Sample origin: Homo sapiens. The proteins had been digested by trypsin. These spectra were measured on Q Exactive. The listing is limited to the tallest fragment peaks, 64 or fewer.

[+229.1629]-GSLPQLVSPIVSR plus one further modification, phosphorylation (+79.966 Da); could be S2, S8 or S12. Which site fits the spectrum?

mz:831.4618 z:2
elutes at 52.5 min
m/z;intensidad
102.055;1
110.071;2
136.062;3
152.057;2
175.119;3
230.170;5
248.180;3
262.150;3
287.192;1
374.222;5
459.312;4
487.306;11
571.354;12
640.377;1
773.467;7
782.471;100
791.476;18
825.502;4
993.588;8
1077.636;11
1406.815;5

S8 fits y2 at 262.150 and y5 at 571.354; the alternative, S12, fails to. b2 at 374.222, b3 at 487.306 and b6 at 825.502: consistent with S8, not with S2. The modified site is S8, giving [+229.1629]-GSLPQLVS[+79.9663]PIVSR.

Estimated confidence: 99%
Peak identities: 175.12 = y1; 262.15 = y2; 571.35 = y5; 287.19 = b1; 374.22 = b2; 487.31 = b3; 825.50 = b6; 640.38 = y6-H3PO4; 1077.64 = y10-H3PO4; 993.59 = b8-H3PO4; 459.31 = a3; 782.47 = prec-H3PO4^2+; 230.17 = cleaved tag